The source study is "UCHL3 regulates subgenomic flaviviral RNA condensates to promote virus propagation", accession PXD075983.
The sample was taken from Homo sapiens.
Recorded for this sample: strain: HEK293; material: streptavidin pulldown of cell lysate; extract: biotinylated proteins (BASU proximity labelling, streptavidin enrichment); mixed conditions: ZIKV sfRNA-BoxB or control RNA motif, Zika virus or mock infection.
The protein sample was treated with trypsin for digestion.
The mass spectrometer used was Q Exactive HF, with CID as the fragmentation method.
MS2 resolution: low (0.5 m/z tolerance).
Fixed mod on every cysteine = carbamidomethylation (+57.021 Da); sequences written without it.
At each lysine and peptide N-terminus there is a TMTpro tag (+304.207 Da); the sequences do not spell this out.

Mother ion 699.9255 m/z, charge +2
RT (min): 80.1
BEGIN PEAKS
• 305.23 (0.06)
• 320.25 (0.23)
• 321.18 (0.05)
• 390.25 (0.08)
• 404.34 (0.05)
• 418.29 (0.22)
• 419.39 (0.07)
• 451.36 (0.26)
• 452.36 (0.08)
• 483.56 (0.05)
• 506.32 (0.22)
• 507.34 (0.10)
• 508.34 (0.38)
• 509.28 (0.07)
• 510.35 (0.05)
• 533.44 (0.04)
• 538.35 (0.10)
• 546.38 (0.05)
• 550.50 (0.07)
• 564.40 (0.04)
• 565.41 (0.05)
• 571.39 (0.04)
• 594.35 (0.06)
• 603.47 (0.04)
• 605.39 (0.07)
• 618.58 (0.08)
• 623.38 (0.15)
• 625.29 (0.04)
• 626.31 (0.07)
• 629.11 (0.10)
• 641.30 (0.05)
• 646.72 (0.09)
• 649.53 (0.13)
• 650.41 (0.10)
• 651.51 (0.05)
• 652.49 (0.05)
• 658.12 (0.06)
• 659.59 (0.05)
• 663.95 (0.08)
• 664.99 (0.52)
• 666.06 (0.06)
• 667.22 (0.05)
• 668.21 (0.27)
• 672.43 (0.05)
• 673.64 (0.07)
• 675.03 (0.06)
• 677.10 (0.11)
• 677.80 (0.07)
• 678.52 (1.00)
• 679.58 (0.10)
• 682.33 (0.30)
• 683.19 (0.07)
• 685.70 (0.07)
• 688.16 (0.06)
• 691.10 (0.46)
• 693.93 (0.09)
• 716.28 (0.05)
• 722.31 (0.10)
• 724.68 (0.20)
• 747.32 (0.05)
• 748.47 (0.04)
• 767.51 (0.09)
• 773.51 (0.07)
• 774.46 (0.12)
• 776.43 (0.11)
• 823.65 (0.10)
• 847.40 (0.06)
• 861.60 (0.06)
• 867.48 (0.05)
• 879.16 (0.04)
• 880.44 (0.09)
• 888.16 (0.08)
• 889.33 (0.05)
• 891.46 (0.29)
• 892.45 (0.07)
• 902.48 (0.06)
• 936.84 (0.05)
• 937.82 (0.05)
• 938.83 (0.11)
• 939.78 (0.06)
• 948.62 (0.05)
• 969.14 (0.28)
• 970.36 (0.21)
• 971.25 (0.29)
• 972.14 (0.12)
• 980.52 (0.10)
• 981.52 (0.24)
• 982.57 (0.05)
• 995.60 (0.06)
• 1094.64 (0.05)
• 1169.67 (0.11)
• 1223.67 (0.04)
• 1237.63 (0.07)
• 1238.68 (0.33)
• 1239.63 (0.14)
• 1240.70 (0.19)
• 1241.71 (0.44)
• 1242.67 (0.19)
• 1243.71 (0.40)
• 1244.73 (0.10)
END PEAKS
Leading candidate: ITSAVDGK
Posterior probability: 95%
PTMs: only the fixed ones
Error: -0.8 ppm
Share of listed intensity explained: 23%
Bond coverage: 6 of 7
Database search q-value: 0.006
Precursor neutral mass: 1397.836 Da
Residues the ladder does not order: S3-A4
Matched peaks: a(1) (390.25), b(1) (418.29), b(1) isotope (419.39), y(1) (451.36), y(1) isotope (452.36), y(2) (508.34), y(2) isotope (509.28), y(3)-H2O (605.39), y(3) (623.38), p-H2O(2+) (691.10), y(4) (722.31), b(5) or y(5)-NH3 (776.43), y(6) (880.44), b(6) (891.46), b(6) isotope (892.45), b(7) (948.62), y(7) (981.52), y(7) isotope (982.57)